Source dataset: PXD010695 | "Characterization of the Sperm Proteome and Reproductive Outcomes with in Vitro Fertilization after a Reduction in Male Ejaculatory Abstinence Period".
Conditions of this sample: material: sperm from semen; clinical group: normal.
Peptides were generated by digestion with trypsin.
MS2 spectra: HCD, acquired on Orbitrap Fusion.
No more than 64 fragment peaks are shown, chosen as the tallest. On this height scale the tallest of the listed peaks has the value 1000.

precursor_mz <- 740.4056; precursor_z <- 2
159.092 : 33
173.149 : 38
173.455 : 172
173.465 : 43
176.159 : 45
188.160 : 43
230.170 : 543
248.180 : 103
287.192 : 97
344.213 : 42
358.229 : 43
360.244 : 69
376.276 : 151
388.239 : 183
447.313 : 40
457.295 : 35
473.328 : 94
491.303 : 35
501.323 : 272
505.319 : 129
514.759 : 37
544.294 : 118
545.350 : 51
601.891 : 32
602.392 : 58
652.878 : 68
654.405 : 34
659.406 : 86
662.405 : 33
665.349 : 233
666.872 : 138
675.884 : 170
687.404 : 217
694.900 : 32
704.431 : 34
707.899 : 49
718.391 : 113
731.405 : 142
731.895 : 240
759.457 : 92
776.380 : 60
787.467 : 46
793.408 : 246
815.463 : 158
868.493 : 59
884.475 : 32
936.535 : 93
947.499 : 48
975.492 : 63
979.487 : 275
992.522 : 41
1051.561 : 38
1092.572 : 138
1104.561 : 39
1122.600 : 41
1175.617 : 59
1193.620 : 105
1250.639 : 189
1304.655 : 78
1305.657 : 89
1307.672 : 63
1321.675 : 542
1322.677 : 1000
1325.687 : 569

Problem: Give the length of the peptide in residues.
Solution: The peptide is 8 residues long.

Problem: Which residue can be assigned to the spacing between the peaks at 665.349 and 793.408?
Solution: The spacing comes out at 128.059. That corresponds to glutamine (Q), residue mass 128.059.

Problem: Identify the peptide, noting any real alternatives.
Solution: [TMT6plex]-GTLWQC[Carbamidomethyl]K[TMT6plex]E (prob. 99%)

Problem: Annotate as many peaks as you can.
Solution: 159.09 = imm. W; 230.17 = cleaved tag; 287.19 = b_1; 360.24 = a_2; 388.24 = b_2; 473.33 = a_3; 501.32 = b_3; 505.32 = y_2; 659.41 = a_4; 665.35 = y_3; 666.87 = b_7++; 687.40 = b_4; 731.41 = precursor-H2O++; 731.90 = precursor-NH3++; 776.38 = y_4-NH3; 787.47 = a_5; 793.41 = y_4; 815.46 = b_5; 947.50 = a_6; 975.49 = b_6; 979.49 = y_5; 1092.57 = y_6; 1175.62 = y_7-H2O; 1193.62 = y_7

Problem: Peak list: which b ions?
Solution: b1, b2, b3, b4, b5, b6 and b7.

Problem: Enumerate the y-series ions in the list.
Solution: y2, y3, y4, y5, y6 and y7.